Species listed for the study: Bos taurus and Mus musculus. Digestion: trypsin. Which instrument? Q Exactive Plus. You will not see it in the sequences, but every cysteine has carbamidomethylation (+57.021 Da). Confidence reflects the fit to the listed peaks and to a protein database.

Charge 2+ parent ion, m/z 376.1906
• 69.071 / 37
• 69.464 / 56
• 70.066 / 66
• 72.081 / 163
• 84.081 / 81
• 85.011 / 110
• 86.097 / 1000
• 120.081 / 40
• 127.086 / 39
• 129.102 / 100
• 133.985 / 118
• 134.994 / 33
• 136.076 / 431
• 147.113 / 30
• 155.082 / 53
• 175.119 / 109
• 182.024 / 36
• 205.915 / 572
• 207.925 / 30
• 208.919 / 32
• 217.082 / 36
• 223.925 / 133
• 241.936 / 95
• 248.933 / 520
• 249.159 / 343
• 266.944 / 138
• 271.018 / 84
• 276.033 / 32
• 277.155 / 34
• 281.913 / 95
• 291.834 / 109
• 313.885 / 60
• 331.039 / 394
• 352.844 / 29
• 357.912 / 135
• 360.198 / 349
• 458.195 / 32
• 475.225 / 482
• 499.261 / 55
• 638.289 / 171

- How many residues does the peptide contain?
  The peptide has 7 residues.

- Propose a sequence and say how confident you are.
  IYDGGAR (0.98)

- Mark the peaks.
  y1 (175.119); y4 (360.198); y5 (475.225); y6 (638.289); b2 (277.155); y5-NH3 (458.195); a2 (249.159); L/I immonium (86.097); Y immonium (136.076)

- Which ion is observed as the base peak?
  The ion observed at m/z 86.097 is L/I immonium. It represents the immonium ion of leucine or isoleucine.